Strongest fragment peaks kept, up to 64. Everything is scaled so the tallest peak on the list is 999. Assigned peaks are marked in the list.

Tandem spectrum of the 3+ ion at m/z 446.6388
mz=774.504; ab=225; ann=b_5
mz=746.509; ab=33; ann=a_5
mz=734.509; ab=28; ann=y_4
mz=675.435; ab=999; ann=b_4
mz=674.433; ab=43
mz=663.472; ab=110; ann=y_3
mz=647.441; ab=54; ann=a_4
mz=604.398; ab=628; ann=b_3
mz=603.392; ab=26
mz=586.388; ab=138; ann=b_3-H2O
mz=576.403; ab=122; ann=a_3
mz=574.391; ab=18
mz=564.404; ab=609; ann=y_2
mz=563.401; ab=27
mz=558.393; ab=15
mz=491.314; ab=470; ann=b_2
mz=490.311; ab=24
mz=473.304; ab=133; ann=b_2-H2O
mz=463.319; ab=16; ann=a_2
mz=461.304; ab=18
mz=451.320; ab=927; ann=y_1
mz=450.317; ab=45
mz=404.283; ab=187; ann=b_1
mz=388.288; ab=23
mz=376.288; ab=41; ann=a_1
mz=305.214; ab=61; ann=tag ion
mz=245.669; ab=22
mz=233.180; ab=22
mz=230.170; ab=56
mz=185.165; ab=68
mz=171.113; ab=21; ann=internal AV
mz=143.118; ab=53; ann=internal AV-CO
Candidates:
  [TMTpro]-VSIAVIK[TMTpro] | 99%
Mods: a TMTpro tag on the N-terminus and a TMTpro tag on K7
Molecular formula: C50[13C]14H114N10[15N]4O15
Mass error: +0.5 ppm
Matched intensity: 92%
Bond coverage: 6 of 6
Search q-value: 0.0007
Protein: Dual specificity mitogen-activated protein kinase kinase 1 (Map2k1, Q01986)
Taxon: Rattus norvegicus
Stretches of unproven order: none

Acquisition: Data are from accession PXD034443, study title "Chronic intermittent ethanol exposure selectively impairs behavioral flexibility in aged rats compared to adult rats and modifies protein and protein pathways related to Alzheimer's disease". Origin (species): Rattus norvegicus. Recorded for this sample: material: hippocampus; time: young adult (8 weeks old at start); tmt mix: ethanol gavage and water gavage rats; fraction: 19. Digested with trypsin. Measured on Q Exactive HF.